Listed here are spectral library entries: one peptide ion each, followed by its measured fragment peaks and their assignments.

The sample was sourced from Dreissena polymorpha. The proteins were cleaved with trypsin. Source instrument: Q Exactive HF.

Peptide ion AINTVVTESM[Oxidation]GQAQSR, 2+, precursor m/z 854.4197
(126.055,12%);
(129.103,14%);
(138.055,64%);
(157.133,17%) "a2";
(168.065,13%);
(175.117,13%) "y1";
(185.127,15%) "b2";
(198.086,36%) "int(NT-H2O)";
(201.122,12%) "int(TV)";
(204.086,43%);
(214.104,40%);
(216.098,17%) "int(NT)";
(262.150,10%) "y2";
(297.156,13%);
(299.172,13%) "b3";
(382.207,55%) "b4-H2O";
(400.219,18%) "b4";
(461.246,16%) "y4";
(481.278,14%) "b5-H2O";
(646.324,15%) "y6";
(816.396,36%) "y8-CH4SO";
(880.391,18%) "y8";
(1046.488,61%) "y10-CH4SO";
(1110.483,76%) "y10";
(1145.557,100%) "y11-CH4SO";
(1209.550,62%) "y11"
Posterior probability: 0.99

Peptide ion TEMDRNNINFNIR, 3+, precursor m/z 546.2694
(120.081,73%) "Imm-F";
(129.102,43%);
(136.076,36%);
(140.071,52%);
(158.093,10%) "y1-NH3";
(167.082,10%);
(168.066,19%);
(172.115,8%);
(175.119,61%) "y1";
(185.092,29%);
(187.144,16%);
(200.139,17%);
(203.103,95%) "a2";
(204.081,9%);
(215.138,10%);
(217.135,69%);
(231.099,34%) "b2";
(235.119,48%);
(262.118,23%) "int(NF)";
(363.214,43%);
(381.216,9%);
(402.244,8%) "y3";
(549.312,33%) "y4";
(567.185,31%);
(580.818,29%) "y9^2+";
(631.257,10%);
(638.328,10%) "y10^2+";
(646.349,24%);
(663.361,100%) "y5";
(674.321,18%);
(689.392,25%);
(695.341,10%) "y11-NH3^2+";
(703.855,89%) "y11^2+";
(747.317,9%) "b6";
(758.408,20%);
(768.374,20%) "y12^2+";
(777.321,8%);
(833.362,10%) "a7";
(847.406,51%);
(861.352,47%) "b7"
Posterior probability: 0.99

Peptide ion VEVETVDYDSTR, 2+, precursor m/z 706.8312
(102.055,8%) "Imm-E";
(110.072,20%);
(120.081,6%);
(127.087,6%);
(129.102,12%);
(136.076,10%) "Imm-Y";
(158.092,5%) "y1-NH3";
(159.092,11%);
(173.129,6%);
(175.119,19%) "y1";
(183.113,12%);
(187.108,38%) "int(VD-CO)";
(201.123,70%) "a2";
(211.108,5%) "b2-H2O";
(213.087,8%) "int(ET-H2O)";
(214.209,6%);
(215.102,5%) "int(VD)";
(229.118,100%) "b2";
(231.097,5%) "int(ET)";
(312.157,10%) "int(VET-H2O)";
(328.188,9%) "b3";
(330.166,7%) "int(VET)";
(363.199,27%) "y3";
(399.151,5%);
(478.223,9%) "y4";
(540.274,4%);
(605.333,5%);
(641.289,36%) "y5";
(642.306,12%);
(677.357,6%);
(720.365,5%);
(756.314,37%) "y6";
(774.361,5%);
(855.383,24%) "y7";
(956.430,45%) "y8";
(1000.465,9%);
(1067.470,7%) "y9-H2O";
(1085.473,36%) "y9";
(1166.521,5%) "y10-H2O";
(1184.543,27%) "y10"
Posterior probability: 0.99